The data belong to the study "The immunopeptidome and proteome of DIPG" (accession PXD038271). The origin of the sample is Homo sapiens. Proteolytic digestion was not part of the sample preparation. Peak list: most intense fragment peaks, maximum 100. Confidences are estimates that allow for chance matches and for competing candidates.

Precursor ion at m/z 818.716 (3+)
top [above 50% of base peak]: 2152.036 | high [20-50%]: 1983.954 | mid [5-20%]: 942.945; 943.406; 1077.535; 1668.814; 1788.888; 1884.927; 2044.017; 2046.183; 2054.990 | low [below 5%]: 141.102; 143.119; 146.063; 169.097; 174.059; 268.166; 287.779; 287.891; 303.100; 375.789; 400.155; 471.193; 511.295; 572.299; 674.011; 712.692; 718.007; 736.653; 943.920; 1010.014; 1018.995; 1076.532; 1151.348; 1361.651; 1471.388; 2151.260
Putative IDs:
* (ac)-MEPAVSEPMRDQVARTHLTED (probable)
Modifications: acetylation on the N-terminus
Formula: C101H164N30O37S2
Theoretical neutral mass: 2453.1315 Da
Intensity explained: 70%
Bond coverage: 6 of 20
From protein: Sterol-4-alpha-carboxylate 3-dehydrogenase, decarboxylating (NSDHL, Q15738)
Observed mass: 2453.126 Da
Matched peaks: 2152.036 y19 | 1983.954 y17 | 942.945 y16++ | 2054.990 y18 | 1668.814 y14 | 1076.532 y19++ | 146.063 a1 | 169.097 int PA | 174.059 b1 | 141.102 int PA-CO | 1018.995 y18-H2O++ | 400.155 b3 | 303.100 b2 | 268.166 int PAV | 471.193 b4